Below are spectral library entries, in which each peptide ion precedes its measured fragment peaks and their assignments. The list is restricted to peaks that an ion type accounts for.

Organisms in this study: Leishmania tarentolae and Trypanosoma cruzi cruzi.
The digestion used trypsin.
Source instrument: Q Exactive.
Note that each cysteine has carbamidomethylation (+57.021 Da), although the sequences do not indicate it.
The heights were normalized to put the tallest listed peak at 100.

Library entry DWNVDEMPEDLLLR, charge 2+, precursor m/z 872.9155
mz:159.091 int:16 "immonium W"
mz:175.118 int:21 "y1"
mz:186.124 int:26 "internal-NV-CO"
mz:214.118 int:14 "internal-NV"
mz:229.120 int:8 "internal-DL"
mz:274.118 int:46 "a2"
mz:284.103 int:18 "b2-H2O"
mz:301.130 int:9 "internal-WN"
mz:302.113 int:87 "b2"
mz:398.147 int:10 "b3-H2O"
mz:401.287 int:10 "y3"
mz:416.154 int:57 "b3"
mz:498.202 int:8 "b4-NH3"
mz:514.374 int:24 "y4"
mz:515.225 int:11 "b4"
mz:855.495 int:100 "y7"
mz:986.531 int:38 "y8"
mz:1115.574 int:40 "y9"
mz:1230.603 int:100 "y10"
mz:1329.675 int:38 "y11"
Posterior probability: 0.99

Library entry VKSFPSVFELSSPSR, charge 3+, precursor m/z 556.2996
mz:120.081 int:83 "immonium F"
mz:175.119 int:21 "y1"
mz:185.092 int:12 "internal-PS"
mz:277.118 int:22 "internal-FE"
mz:342.177 int:9 "y3-NH3"
mz:359.203 int:23 "y3"
mz:446.236 int:35 "y4"
mz:533.268 int:100 "y5"
mz:646.349 int:56 "b6"
mz:745.422 int:18 "b7"
mz:775.400 int:19 "y7"
mz:922.461 int:19 "y8"
Posterior probability: 0.99

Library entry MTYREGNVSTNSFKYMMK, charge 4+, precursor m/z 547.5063
mz:205.100 int:85 "y3++"
mz:233.095 int:30 "b2"
mz:278.153 int:40 "y2"
mz:572.255 int:100 "y4"
mz:700.352 int:48 "y5"
mz:847.419 int:41 "y6"
mz:852.370 int:53 "b7"
mz:1048.492 int:60 "y8"
mz:1149.538 int:30 "y9"
mz:1150.542 int:37 "y9 isotope"
Posterior probability: 0.99

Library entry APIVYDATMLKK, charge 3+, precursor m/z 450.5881
mz:104.053 int:26 "immonium M"
mz:129.102 int:100 "y1-H2O"
mz:136.075 int:63 "immonium Y"
mz:141.102 int:71 "a2"
mz:147.112 int:26 "y1"
mz:169.096 int:53 "b2"
mz:183.148 int:91 "internal-PI-CO"
mz:185.164 int:66 "internal-IV-CO"
mz:211.143 int:61 "internal-PI"
mz:213.159 int:28 "internal-IV"
mz:233.095 int:18 "internal-TM"
mz:242.185 int:20 "internal-LK"
mz:275.206 int:39 "y2"
mz:282.180 int:24 "b3"
mz:310.212 int:28 "internal-PIV"
mz:310.692 int:23 "y5++"
mz:353.254 int:18 "a4"
mz:381.245 int:17 "b4"
mz:388.290 int:33 "y3"
mz:426.905 int:19 "y11+++"
mz:485.256 int:37 "y8++"
mz:519.330 int:59 "y4"
mz:525.786 int:18 "y9-H2O++"
mz:534.788 int:27 "y9++"
mz:591.333 int:23 "y10++"
mz:620.374 int:43 "y5"
mz:691.407 int:29 "y6"
mz:806.439 int:62 "y7"
mz:969.499 int:94 "y8"
mz:1068.570 int:23 "y9"
Posterior probability: 0.99